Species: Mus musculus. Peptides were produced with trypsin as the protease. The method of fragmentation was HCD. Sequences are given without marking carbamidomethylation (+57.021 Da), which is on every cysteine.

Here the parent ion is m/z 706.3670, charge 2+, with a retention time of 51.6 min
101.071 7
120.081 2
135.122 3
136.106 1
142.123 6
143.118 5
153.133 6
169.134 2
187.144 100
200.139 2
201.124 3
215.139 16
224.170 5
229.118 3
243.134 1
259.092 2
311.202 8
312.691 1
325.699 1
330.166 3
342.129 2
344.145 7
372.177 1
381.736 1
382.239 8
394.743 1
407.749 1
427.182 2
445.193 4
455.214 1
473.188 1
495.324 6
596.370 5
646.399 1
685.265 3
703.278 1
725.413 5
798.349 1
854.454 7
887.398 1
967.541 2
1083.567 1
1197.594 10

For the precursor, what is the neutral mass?
That works out to 1410.719 Da: (m/z − 1.00728) × 2.

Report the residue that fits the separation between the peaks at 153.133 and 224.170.
That is a gap of 71.037, so it matches alanine (A) (residue mass 71.037).

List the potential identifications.
TIDDLEETLASAK[Label:13C(6)]
Estimated probability: 0.99

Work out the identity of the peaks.
y1-H2O = 135.122; y1-NH3 = 136.106; y1 = 153.133; a2 = 187.144; int. ID-CO = 201.124; b2 = 215.139; y2 = 224.170; int. ID = 229.118; int. LE = 243.134; int. EE = 259.092; y3 = 311.202; b3 = 330.166; int. IDD = 344.145; int. LEE = 372.177; y4 = 382.239; b4-H2O = 427.182; b4 = 445.193; int. DDLE = 473.188; y5 = 495.324; y6 = 596.370; y7 = 725.413; b7-H2O = 798.349; y8 = 854.454; y9 = 967.541; y11 = 1197.594

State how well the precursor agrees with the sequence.
The mass error is +0.6 ppm, as the calculated m/z is 706.3665.

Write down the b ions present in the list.
b2, b3 and b4.

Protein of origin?
Isoform 2 of Tropomyosin beta chain (Tpm2, P58774-2), residues 252 to 264.

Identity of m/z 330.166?
The ion b3 accounts for m/z 330.166: the first 3 residues (TID), charge 1+.